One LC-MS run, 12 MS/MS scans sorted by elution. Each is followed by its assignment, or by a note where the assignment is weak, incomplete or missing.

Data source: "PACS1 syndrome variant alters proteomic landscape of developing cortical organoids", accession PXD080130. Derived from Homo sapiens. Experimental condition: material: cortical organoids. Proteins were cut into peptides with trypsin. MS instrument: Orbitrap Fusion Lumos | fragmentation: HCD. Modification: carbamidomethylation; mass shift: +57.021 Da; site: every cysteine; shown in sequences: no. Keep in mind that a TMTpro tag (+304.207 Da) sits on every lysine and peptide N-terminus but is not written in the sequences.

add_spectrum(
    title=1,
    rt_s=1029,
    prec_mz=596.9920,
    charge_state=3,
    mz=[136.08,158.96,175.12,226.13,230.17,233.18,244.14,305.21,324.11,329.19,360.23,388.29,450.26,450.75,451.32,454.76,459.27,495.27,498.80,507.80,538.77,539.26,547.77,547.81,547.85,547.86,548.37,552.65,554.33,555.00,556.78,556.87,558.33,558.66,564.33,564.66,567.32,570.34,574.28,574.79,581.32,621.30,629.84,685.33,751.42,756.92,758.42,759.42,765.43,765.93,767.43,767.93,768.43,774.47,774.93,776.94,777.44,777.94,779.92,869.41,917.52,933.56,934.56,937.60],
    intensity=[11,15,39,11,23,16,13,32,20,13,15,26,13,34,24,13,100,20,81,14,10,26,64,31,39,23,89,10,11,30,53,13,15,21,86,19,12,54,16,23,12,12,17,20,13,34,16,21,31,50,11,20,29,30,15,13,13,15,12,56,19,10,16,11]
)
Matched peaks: 451.32: y1 +K | 548.37: y2 +P | 774.47: y4 +PE | 556.78: b7(2+) | 621.30: b8(2+) +E | 917.52: b6-98 | 459.27: b6-98(2+) | 547.77: b7-18(2+) | 564.33: parent-98(3+) | 305.21: tag ion
Interpretation: RGSRSS[+79.9663]PEPK
Match probability: 0.75
Alternative assignments: RGS[+79.9663]RSSPEPK (prob. 0.10); RGSRS[+79.9663]SPEPK (prob. 0.05)
The fragments leave the site open.

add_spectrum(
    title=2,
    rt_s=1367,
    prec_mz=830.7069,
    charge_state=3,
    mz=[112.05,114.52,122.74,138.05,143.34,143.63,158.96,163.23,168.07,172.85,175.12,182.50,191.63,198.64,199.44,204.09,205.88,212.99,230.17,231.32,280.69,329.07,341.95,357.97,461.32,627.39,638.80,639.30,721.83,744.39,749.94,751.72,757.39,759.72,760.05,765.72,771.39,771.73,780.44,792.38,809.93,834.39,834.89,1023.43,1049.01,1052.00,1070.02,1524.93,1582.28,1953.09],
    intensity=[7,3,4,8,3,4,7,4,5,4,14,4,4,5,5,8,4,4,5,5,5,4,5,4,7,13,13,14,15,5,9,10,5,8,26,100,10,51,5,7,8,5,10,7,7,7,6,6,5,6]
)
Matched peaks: 175.12: y1 +R | 1023.43: y9 | 638.80: y11(2+) +PR | 461.32: b1 +R | 721.83: y13-98(2+) | 834.39: y15-98(2+) | 627.39: b3-98 | 639.30: y11(2+) iso1 | 834.89: y15-98(2+) iso1
Interpretation: RPS[+79.9663]PQPS[+79.9663]PRDQQSSSSER
Match probability: 0.90
Precursor mass error: -1.3 ppm; Share of listed intensity explained: 20%; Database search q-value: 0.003

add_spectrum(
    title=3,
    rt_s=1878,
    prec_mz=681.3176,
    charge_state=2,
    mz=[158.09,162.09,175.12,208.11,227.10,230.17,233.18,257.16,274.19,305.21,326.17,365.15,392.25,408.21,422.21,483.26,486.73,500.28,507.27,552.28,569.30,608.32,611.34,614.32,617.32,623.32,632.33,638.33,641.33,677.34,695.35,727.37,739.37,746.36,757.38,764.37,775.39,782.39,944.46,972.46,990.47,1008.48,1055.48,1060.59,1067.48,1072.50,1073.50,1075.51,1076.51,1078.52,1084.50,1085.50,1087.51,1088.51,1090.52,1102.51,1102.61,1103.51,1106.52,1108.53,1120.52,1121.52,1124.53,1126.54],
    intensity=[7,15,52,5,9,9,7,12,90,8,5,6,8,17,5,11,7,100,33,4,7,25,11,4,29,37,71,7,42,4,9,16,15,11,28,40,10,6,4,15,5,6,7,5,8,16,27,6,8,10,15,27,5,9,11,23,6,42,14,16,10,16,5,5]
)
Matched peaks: 175.12: y1 +R | 274.19: y2 +V | 500.28: y4 +PE | 392.25: b1 +S | 507.27: b2 +D | 608.32: b3 +T | 695.35: b4 +S | 158.09: y1-17 | 257.16: y2-17 | 483.26: y4-17 | 569.30: y5-98 | 757.38: y7-98 | 677.34: b4-18 | 764.37: b5-98 | 990.47: b7-98 | 632.33: parent-98(2+) | 227.10: int PE | 326.17: int PEV | 305.21: tag ion
Interpretation: SDTSS[+79.9663]PEVR
Match probability: 0.98
Precursor mass error: +0.7 ppm; Share of listed intensity explained: 48%; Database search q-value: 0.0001

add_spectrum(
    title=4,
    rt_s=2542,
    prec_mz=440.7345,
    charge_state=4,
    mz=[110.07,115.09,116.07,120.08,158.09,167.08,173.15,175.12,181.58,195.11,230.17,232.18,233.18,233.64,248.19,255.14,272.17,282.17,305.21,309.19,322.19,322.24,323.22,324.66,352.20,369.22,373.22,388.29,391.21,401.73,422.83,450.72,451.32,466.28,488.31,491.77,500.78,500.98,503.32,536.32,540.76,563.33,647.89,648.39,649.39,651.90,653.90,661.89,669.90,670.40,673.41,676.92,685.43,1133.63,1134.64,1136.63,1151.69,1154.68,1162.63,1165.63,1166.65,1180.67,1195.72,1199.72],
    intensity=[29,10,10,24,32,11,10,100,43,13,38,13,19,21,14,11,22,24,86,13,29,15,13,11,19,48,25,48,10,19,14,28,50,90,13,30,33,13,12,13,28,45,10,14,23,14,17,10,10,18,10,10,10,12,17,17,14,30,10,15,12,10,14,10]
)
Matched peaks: 175.12: y1 +R | 272.17: y2 +P | 369.22: y3 +P | 466.28: y4 +P | 233.64: y4(2+) | 563.33: y5 +P | 282.17: y5(2+) | 450.72: b5(2+) | 158.09: y1-17 | 255.14: y2-17 | 352.20: y3-17 | 309.19: b3-98(2+) | 373.22: b4-98(2+) | 401.73: b5-98(2+) | 500.78: b7-98(2+) | 540.76: b7-18(2+) | 305.21: tag ion
Interpretation: RSS[+79.9663]QGPTVPPPPR
Match probability: 0.60
Alternative assignments: RS[+79.9663]SQGPTVPPPPR (prob. 0.35)
The fragments leave the site open.

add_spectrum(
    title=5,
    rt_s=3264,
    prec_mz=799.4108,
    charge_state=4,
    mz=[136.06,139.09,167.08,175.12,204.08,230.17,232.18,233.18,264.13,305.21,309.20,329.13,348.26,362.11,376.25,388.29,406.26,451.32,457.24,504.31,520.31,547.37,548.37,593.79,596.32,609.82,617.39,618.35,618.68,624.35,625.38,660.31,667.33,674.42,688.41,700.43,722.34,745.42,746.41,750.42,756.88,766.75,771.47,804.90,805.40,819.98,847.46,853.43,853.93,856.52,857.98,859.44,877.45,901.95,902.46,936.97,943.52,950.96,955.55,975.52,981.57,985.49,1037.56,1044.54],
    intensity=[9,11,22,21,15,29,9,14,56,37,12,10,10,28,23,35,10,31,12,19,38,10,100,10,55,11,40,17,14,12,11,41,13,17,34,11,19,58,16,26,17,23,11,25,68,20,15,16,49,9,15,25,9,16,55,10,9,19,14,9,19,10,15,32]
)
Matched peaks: 451.32: y1 +K | 548.37: y2 +P | 457.24: y5(2+) +PTS[+79.9663] | 376.25: b1 +A | 504.31: b2 +Q | 618.35: b4 +GG | 746.41: b5 +Q | 847.46: b6 +T | 975.52: b7 +Q | 617.39: y3-98 | 309.20: y3-98(2+) | 1044.54: b8-98 | 348.26: a1 | 305.21: tag ion
Interpretation: AQGGQTQS[+79.9663]PTKSHTPSPTS[+79.9663]PK
Match probability: 0.50
Alternative assignments: AQGGQTQSPTKSHT[+79.9663]PSPTS[+79.9663]PK (prob. 0.20); AQGGQTQSPTKSHTPS[+79.9663]PTS[+79.9663]PK (prob. 0.15); AQGGQTQSPTKS[+79.9663]HTPSPTS[+79.9663]PK (prob. 0.05)
The fragments leave the site open.

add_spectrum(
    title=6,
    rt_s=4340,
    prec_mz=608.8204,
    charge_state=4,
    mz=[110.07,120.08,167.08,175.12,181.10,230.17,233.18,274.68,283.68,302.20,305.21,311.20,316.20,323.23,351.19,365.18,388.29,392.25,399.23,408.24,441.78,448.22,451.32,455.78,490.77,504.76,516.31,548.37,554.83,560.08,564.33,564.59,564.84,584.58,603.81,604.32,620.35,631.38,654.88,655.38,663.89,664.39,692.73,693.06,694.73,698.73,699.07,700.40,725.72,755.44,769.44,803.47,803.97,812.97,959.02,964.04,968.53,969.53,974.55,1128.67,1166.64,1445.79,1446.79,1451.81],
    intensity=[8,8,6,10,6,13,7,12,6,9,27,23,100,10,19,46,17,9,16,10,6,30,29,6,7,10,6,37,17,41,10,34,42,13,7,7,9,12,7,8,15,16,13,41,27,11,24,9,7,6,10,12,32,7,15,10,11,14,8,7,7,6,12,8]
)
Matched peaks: 451.32: y1 +K | 548.37: y2 +P | 516.31: y6(2+) | 1128.67: y7 +P | 564.84: y7(2+) | 663.89: y9(2+) +PT | 392.25: b1 +S | 274.68: b2(2+) +R | 365.18: b3(2+) +T[+79.9663] | 654.88: y9-18(2+) | 803.47: y12-98(2+) | 631.38: b3-98 | 316.20: b3-98(2+) | 448.22: b5-98(2+) | 504.76: b6-98(2+) | 603.81: b8-98(2+) | 604.32: parent-18(4+) | 305.21: tag ion | 655.38: y9-18(2+) iso1 | 664.39: y9(2+) iso1
Interpretation: SRT[+79.9663]PS[+79.9663]LPTPPTREPK
Match probability: 0.95
Precursor mass error: +0.1 ppm; Share of listed intensity explained: 43%; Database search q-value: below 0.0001

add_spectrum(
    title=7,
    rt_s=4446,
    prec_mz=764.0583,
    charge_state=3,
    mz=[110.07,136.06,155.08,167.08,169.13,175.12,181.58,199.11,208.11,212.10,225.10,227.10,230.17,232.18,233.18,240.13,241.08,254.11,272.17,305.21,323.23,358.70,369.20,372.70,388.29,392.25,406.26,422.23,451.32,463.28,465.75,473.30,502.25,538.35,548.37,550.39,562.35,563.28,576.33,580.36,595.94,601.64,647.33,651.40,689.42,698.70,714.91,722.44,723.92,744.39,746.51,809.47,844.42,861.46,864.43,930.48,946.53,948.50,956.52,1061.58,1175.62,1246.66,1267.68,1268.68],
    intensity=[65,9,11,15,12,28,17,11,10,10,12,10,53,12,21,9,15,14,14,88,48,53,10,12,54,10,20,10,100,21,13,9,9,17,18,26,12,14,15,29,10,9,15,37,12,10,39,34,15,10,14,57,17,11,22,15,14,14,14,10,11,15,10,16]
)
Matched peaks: 451.32: y1 +K | 580.36: y2 +E | 651.40: y3 +A | 722.44: y4 +A | 809.47: y5 +S | 946.53: y6 +H | 406.26: b1 +T | 562.35: y2-18 | 576.33: b3-98 | 689.42: b4-98 | 861.46: b6-98 | 948.50: b7-98 | 1061.58: b8-98 | 1175.62: b9-98 | 1246.66: b10-98 | 110.07: Imm-H | 305.21: tag ion
Interpretation: TTS[+79.9663]LGDSLNAHSAAEK
Match probability: 0.55
Alternative assignments: TT[+79.9663]SLGDSLNAHSAAEK (prob. 0.40)
The fragments leave the site open.

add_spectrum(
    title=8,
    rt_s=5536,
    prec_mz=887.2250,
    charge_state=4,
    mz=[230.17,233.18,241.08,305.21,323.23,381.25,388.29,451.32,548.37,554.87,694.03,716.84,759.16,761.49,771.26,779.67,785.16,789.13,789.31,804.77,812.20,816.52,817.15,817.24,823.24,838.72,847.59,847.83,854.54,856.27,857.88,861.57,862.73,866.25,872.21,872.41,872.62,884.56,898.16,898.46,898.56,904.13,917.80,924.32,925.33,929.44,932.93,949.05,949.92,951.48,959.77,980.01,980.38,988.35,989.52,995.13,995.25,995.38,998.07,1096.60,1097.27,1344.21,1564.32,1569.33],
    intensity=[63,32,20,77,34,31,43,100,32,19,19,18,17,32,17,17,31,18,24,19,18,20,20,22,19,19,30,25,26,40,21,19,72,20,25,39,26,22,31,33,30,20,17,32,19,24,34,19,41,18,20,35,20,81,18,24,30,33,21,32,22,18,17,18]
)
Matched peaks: 451.32: y1 +K | 548.37: y2 +P | 761.49: y4 +GR | 381.25: y4(2+) | 1344.21: b15-98(2+) | 862.73: parent-98(4+) | 305.21: tag ion
Interpretation: LKFS[+79.9663]DDEEEEEVVKDGRPK
Match probability: 0.60

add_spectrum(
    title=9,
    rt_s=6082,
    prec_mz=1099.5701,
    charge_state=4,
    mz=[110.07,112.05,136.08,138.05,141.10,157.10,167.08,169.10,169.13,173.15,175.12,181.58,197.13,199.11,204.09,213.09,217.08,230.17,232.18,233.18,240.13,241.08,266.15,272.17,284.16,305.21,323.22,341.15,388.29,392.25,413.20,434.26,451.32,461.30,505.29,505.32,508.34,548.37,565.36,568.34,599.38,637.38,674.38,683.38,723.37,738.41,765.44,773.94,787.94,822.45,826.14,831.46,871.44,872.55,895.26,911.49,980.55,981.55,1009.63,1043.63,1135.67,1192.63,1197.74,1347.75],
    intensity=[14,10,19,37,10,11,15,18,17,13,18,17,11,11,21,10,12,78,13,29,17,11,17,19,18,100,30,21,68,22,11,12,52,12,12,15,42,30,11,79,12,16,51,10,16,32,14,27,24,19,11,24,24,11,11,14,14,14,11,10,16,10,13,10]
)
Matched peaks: 451.32: y1 +K | 508.34: y2 +G | 637.38: y3 +E | 765.44: y4 +Q | 1197.74: y5 +K | 599.38: y5(2+) | 392.25: b1 +S | 1009.63: b4 +GKQ | 505.32: b4(2+) | 723.37: b8(2+) | 1135.67: b6-98 | 568.34: b6-98(2+) | 1347.75: b8-98 | 674.38: b8-98(2+) | 738.41: b9-98(2+) | 787.94: b10-98(2+) | 831.46: b11-98(2+) | 871.44: b11-18(2+) | 266.15: int VSP-18 | 284.16: int VSP | 341.15: int PDQ | 413.20: int PVSE | 136.08: Imm-Y | 305.21: tag ion
Interpretation: SGKQGS[+79.9663]PDQVSPVSEMTSTSLYQDKQEGK
Match probability: 0.90
Precursor mass error: +1.2 ppm; Share of listed intensity explained: 47%; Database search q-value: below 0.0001

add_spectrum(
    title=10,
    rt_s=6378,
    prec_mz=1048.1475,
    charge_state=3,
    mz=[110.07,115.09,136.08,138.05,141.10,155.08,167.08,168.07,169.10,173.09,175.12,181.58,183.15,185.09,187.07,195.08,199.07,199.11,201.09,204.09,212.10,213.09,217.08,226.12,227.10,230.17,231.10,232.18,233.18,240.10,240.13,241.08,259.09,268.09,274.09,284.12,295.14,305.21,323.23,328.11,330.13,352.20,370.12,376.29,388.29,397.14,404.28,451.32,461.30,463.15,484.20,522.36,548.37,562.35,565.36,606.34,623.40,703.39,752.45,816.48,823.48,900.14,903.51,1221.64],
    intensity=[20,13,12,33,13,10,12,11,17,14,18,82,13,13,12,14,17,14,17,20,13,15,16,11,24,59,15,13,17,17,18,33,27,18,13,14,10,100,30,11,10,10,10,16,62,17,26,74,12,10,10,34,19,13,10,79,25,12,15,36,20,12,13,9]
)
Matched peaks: 451.32: y1 +K | 522.36: y2 +A | 623.40: y3 +T | 752.45: y4 +E | 823.48: y5 +A | 404.28: b1 +V | 606.34: b3 +SD | 703.39: b4 +P | 816.48: b5 +I | 903.51: b6 +S | 376.29: a1 | 330.13: int EEA | 305.21: tag ion
Interpretation: VSDPIST[+79.9663]SESSEEEEEAEAETAK
Match probability: 0.35
Alternative assignments: VSDPISTS[+79.9663]ESSEEEEEAEAETAK (prob. 0.30); VSDPISTSES[+79.9663]SEEEEEAEAETAK (prob. 0.10); VSDPISTSESS[+79.9663]EEEEEAEAETAK (prob. 0.10)
The fragments leave the site open.

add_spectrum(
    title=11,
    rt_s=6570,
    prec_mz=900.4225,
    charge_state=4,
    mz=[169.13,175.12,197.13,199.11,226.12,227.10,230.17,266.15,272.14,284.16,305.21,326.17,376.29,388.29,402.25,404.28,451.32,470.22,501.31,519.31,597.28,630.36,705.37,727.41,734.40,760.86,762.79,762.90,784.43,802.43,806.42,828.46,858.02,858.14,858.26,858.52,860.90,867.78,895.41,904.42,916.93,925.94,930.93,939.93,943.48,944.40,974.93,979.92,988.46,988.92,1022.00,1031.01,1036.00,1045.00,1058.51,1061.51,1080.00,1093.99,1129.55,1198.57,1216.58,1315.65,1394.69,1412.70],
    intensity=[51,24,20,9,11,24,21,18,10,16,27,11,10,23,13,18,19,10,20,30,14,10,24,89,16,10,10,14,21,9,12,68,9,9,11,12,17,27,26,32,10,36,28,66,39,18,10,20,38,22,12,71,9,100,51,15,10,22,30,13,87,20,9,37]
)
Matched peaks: 175.12: y1 +R | 402.25: y3 +LN | 501.31: y4 +V | 630.36: y5 +E | 727.41: y6 +P | 828.46: y7 +T | 943.48: y8 +D | 1058.51: y9 +D | 1129.55: y10 +A | 1216.58: y11 +S | 1315.65: y12 +V | 1412.70: y13 +P | 404.28: b1 +V | 519.31: b2 +D | 705.37: b4 +GE | 806.42: b5 +T | 988.92: b16(2+) | 1093.99: b18(2+) +PL | 272.14: y2-17 | 1198.57: y11-18 | 1394.69: y13-18 | 1061.51: b8-98 | 760.86: b12-98(2+) | 860.90: b14-98(2+) | 904.42: b15-98(2+) | 944.40: b15-18(2+) | 939.93: b16-98(2+) | 979.92: b16-18(2+) | 988.46: b17-98(2+) | 1045.00: b18-98(2+) | 376.29: a1 | 169.13: int PV-28 | 197.13: int PV | 199.11: int TP | 227.10: int PE | 266.15: int PVS-18 | 284.16: int PVS | 326.17: int PEV | 470.22: int PVSAD | 305.21: tag ion
Interpretation: VDGETAS[+79.9663]DSESRAESAPLPVSADDTPEVLNR
Match probability: 0.60
Alternative assignments: VDGETASDS[+79.9663]ESRAESAPLPVSADDTPEVLNR (prob. 0.15); VDGET[+79.9663]ASDSESRAESAPLPVSADDTPEVLNR (prob. 0.10); VDGETASDSES[+79.9663]RAESAPLPVSADDTPEVLNR (prob. 0.10)
The fragments leave the site open.

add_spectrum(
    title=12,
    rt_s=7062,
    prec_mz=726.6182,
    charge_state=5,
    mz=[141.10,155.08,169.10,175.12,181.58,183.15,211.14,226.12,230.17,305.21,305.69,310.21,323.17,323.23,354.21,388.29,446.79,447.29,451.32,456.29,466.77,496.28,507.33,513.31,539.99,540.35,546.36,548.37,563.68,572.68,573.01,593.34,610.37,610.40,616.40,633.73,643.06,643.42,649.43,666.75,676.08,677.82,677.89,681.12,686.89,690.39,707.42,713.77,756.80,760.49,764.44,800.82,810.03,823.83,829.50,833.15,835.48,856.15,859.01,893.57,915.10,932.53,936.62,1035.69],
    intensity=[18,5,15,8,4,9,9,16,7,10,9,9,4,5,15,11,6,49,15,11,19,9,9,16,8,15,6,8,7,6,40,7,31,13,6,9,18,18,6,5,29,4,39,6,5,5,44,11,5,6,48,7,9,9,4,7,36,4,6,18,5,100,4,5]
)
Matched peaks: 175.12: y1 +R | 513.31: y4 +PQI | 610.37: y5 +P | 305.69: y5(2+) | 707.42: y6 +P | 354.21: y6(2+) | 764.44: y7 +G | 835.48: y8 +A | 932.53: y9 +P | 466.77: y9(2+) | 496.28: b3(2+) +SKS[+79.9663] | 539.99: b6(3+) +PPK | 859.01: b7(2+) +V | 573.01: b7(3+) | 643.06: b9(3+) +PI | 676.08: b10(3+) +V | 713.77: b11(3+) +I | 833.15: b14(3+) +QDD | 690.39: y6-17 | 893.57: b3-98 | 447.29: b3-98(2+) | 760.49: b6-98(2+) | 810.03: b7-98(2+) | 915.10: b9-98(2+) | 141.10: int PA-28 | 155.08: int GP | 169.10: int PA | 183.15: int PI-28 | 211.14: int PI | 226.12: int PQ | 310.21: int VPI | 323.17: int PPQ | 936.62: int PPKVPI | 305.21: tag ion
Interpretation: SKS[+79.9663]PPKVPIVIQDDSLPAGPPPQIR
Match probability: 0.85
Alternative assignments: S[+79.9663]KSPPKVPIVIQDDSLPAGPPPQIR (prob. 0.10)
The fragments leave the site open.
Precursor mass error: -0.8 ppm; Share of listed intensity explained: 71%; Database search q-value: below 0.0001